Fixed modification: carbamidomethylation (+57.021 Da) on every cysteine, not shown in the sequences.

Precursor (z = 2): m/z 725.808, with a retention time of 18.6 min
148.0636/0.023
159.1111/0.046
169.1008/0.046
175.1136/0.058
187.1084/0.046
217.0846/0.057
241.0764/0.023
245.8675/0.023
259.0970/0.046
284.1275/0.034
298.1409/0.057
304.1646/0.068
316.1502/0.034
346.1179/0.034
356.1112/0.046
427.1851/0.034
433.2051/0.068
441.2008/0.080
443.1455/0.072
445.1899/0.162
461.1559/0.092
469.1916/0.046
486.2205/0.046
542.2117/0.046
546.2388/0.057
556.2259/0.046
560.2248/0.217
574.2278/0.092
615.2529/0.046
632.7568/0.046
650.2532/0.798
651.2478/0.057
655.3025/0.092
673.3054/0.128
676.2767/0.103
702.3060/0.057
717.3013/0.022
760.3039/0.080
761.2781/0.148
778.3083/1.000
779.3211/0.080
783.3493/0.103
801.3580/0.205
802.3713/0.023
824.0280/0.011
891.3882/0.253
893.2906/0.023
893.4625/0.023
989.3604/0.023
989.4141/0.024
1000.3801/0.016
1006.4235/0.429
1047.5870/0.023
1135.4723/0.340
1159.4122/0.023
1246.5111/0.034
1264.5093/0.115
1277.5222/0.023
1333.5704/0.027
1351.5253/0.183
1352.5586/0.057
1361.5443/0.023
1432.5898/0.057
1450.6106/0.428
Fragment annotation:
y2+: 304.1646
y3+: 433.2051
y5+: 650.2532
y6+: 778.3083
y7+: 891.3882
y8+: 1006.4235
y9+: 1135.4723
y10+: 1264.5093
y10++: 632.7568
y11+: 1351.5253
y11++: 676.2767
b2+: 187.1084
b3+: 316.1502
b4+: 445.1899
b5+: 560.2248
b6+: 673.3054
b7+: 801.3580
y6-H2O+: 760.3039
y6-NH3+: 761.2781
y8-NH3+: 989.4141
y10-H2O+: 1246.5111
b3-H2O+: 298.1409
b4-H2O+: 427.1851
b5-H2O+: 542.2117
b6-H2O+: 655.3025
b7-H2O+: 783.3493
a2+: 159.1111
parent-NH3++: 717.3013
parent+: 1450.6106
internal-QGC: 346.1179
internal-EDIQ: 486.2205
Peptide: VSEEDIQGCEER
Certainty: firm
Runners-up: n/a
Backbone bonds with an ion: 9 of 11 | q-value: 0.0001 | From protein: Eukaryotic translation initiation factor 2 subunit alpha like (CEY00_Acc02813, A0A2R6RR77) | Position in protein: 94-105 | Protein's organism: Actinidia chinensis

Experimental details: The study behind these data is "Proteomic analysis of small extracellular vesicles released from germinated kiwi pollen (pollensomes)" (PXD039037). Sample: Actinidia chinensis. Extracellular vesicles (pollensomes) were isolated from the medium of kiwi pollen germinated in vitro and profiled by proteomics. The aim was to characterise the vesicle proteome and its markers such as ALIX homolog. The sample: material: extracellular vesicles from pollen; treatment: germinated pollen; medium: germination medium (10% sucrose, boric acid, calcium nitrate). Enzyme used for proteolysis: trypsin. Acquisition was done on TripleTOF 6600.